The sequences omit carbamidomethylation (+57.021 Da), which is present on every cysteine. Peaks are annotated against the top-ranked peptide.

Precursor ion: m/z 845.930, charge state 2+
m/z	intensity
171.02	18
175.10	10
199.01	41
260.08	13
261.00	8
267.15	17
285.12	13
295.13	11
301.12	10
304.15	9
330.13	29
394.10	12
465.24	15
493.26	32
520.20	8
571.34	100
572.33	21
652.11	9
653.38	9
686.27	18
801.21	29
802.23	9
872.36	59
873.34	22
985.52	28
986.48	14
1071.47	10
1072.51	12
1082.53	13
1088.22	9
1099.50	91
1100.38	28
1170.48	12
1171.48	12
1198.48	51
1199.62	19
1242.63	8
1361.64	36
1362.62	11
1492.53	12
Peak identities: y1 at 175.10, y2 at 304.15, y5 at 571.34, y6 at 686.27, y7 at 801.21, y8 at 872.36, y9 at 985.52, y10 at 1099.50, y11 at 1198.48, y12 at 1361.64, y13 at 1492.53, b2 at 199.01, b3 at 330.13, b4 at 493.26, y10-NH3 at 1082.53, a2 at 171.02, a4 at 465.24, y5 M+1 at 572.33, y7 M+1 at 802.23, y8 M+1 at 873.34, y9 M+1 at 986.48, y10 M+1 at 1100.38, y12 M+1 at 1362.62
Candidate sequences:
- VVMYVNLADDPAVER - 99%
Mods: none; Calculated monoisotopic mass: 1689.8396 Da; Explained intensity: 78%; Backbone bonds with an ion: 11 of 14; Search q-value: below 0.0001; Protein: V-type ATP synthase beta chain (atpB, D6GT64); Measured neutral mass: 1689.845 Da

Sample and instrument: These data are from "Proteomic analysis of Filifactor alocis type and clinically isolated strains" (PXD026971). In terms of species, the sample is from Filifactor alocis. The sample: material: cells; medium: fastidious anaerobe agar; time: 3 days; extract: tryptic digest (PreOmics iST). Proteolytic enzyme: trypsin. The instrument in this experiment was Orbitrap Fusion; ions were fragmented by HCD. Fragment m/z values are accurate only to about 0.5.